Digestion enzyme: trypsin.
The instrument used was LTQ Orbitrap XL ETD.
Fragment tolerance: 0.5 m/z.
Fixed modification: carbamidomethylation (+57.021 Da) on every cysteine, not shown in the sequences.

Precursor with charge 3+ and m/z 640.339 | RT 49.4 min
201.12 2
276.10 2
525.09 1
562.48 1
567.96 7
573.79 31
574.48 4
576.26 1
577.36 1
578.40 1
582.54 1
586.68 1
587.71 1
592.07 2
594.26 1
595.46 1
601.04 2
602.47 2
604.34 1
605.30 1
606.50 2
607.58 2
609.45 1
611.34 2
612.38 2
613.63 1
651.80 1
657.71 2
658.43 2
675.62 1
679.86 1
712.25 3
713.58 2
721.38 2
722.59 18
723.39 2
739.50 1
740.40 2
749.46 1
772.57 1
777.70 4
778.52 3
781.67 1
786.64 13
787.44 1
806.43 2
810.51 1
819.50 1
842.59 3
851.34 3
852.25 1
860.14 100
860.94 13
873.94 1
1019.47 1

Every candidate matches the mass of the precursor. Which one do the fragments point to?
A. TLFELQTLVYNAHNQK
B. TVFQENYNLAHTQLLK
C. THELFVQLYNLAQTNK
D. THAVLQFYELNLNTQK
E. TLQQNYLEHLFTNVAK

It's B: TVFQENYNLAHTQLLK. Matched ions (b and y): 4 for A, 10 for B, 1 for C, 2 for D and 3 for E.

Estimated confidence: very strong, 99%
Fragment ions: {"y_14(3+)": 573.79, "y_11(2+)": 657.71, "y_12-H2O(2+)": 713.58, "y_12(2+)": 722.59, "y_13(2+)": 786.64, "y_14(2+)": 860.14}